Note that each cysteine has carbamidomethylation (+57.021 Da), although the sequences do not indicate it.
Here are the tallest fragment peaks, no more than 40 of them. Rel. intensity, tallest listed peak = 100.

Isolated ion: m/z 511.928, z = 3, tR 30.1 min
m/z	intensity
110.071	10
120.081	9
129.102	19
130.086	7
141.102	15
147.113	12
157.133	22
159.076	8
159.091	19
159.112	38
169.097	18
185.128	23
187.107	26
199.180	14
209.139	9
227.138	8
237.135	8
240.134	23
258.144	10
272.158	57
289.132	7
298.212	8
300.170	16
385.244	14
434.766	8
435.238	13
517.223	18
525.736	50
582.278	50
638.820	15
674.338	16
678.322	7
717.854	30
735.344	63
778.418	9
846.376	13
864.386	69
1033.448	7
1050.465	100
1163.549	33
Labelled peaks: y1 (147.11) | y3 (435.24) | y5 (678.32) | y6 (735.34) | y7 (864.39) | y8 (1050.47) | y8²⁺ (525.74) | y9 (1163.55) | y9²⁺ (582.28) | y10²⁺ (638.82) | y11²⁺ (674.34) | y12²⁺ (717.85) | b2 (187.11) | b3 (258.14) | y1-H2O (129.10) | y1-NH3 (130.09) | y7-H2O (846.38) | y8-NH3 (1033.45) | y8-NH3²⁺ (517.22) | b2-H2O (169.10) | b3-H2O (240.13) | a2 (159.11) | internal AI-CO (157.13) | internal SA (159.08) | internal AI (185.13) | internal SAI (272.16) | internal CK (289.13) | internal AII (298.21) | internal IW (300.17) | internal SAII (385.24) | imm(W) (159.09)
Possible sequences:
* VSAIIWEGNECKK | confident
Modifications: only the fixed ones | Elemental formula: C67H108N18O21S | Calculated mass: 1532.7657 Da | Explained intensity: 90% | Stretches of unproven order: N9-E10, C11-K12

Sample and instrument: Sample conditions: run type: standard. Fragmentation: HCD. The sample consists of synthetic peptides.